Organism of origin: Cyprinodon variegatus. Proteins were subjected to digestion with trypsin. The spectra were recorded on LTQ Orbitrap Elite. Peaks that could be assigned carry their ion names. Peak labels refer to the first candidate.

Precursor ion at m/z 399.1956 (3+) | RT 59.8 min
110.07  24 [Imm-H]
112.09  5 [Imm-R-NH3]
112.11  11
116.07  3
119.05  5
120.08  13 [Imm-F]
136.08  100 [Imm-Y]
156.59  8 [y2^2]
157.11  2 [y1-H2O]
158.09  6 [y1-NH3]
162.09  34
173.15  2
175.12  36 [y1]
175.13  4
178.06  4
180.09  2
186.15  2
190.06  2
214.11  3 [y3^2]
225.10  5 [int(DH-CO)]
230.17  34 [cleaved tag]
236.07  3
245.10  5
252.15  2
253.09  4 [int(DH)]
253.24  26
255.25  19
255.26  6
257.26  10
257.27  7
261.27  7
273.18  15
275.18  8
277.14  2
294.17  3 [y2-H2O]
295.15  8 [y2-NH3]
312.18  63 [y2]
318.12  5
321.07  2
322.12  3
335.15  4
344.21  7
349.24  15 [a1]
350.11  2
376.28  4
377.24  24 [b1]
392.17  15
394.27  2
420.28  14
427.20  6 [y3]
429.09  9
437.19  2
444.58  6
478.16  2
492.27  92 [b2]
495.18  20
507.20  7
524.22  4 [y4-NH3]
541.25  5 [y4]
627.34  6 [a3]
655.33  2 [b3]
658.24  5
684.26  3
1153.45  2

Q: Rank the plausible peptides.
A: (+229.16)-FDYNDHR
Confidence: 99%

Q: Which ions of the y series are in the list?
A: y1, y2, y3 and y4.